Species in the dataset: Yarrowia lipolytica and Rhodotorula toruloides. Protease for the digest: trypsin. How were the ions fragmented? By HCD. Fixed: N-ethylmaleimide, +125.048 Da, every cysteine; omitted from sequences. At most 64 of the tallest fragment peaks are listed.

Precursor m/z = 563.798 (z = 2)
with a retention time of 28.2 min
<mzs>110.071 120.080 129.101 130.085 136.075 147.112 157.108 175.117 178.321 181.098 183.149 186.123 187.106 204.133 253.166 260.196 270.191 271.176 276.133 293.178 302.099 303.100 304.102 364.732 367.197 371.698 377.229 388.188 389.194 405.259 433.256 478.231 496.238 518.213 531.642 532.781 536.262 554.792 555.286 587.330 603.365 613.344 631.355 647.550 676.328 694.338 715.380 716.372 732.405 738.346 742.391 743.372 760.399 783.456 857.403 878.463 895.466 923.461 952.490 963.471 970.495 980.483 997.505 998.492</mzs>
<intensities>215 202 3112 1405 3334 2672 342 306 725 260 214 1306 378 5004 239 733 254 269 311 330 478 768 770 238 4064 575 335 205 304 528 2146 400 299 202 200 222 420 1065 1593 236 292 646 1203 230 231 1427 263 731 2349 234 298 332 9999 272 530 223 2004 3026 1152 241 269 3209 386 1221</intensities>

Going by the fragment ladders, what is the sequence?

The uncharged mass of the precursor at m/z 563.798 (2+) is 1125.581 Da.

The y ions, taken from the C-terminus, build up from water plus a proton (19.018):
y1 147.112: +128.094 = K
y2 204.133: +57.021 = G
y3 367.197: +163.064 = Y
y4 496.238: +129.041 = E
y6 694.338: +198.100 = a gap that fits P + T (order open)
y7 857.403: +163.065 = Y
y8 970.495: +113.092 = L/I
What remains between the final y ion and the whole peptide (MH+)? 156.09 = R

For the b series, read from the N-terminus and start from a proton (1.007):
b2 270.191: +269.184 = a gap that fits L/I + R (order open)
b3 433.256: +163.065 = Y
b5 631.355: +198.099 = a gap that fits P + T (order open)
b6 760.399: +129.044 = E
b7 923.461: +163.062 = Y
b8 980.483: +57.022 = G
Subtract the last b ion from the whole peptide (MH+, less water): 128.10 = K

These singly charged ions give only part of the sequence: RLY(198.099 Da)EYGK. Mass does not tell L from I, so L stands for either.

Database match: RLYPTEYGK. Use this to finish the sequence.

PT weighs 198.100, for the gap of 198.099.
Total: 1125.582 Da calculated, 1125.581 Da from the precursor.

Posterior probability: 99%
Labelled peaks:
129.101	y1-H2O
130.085	y1-NH3
136.075	immonium Y
147.112	y1
186.123	y2-H2O
187.106	y2-NH3
204.133	y2
253.166	b2-NH3
270.191	b2
367.197	y3
371.698	b6-H2O 2+
405.259	a3
433.256	b3
478.231	y4-H2O
496.238	y4
554.792	precursor-H2O 2+
555.286	precursor-NH3 2+
613.344	b5-H2O
631.355	b5
676.328	y6-H2O
694.338	y6
732.405	a6
742.391	b6-H2O
743.372	b6-NH3
760.399	b6
857.403	y7
895.466	a7
923.461	b7
952.490	a8
970.495	y8
980.483	b8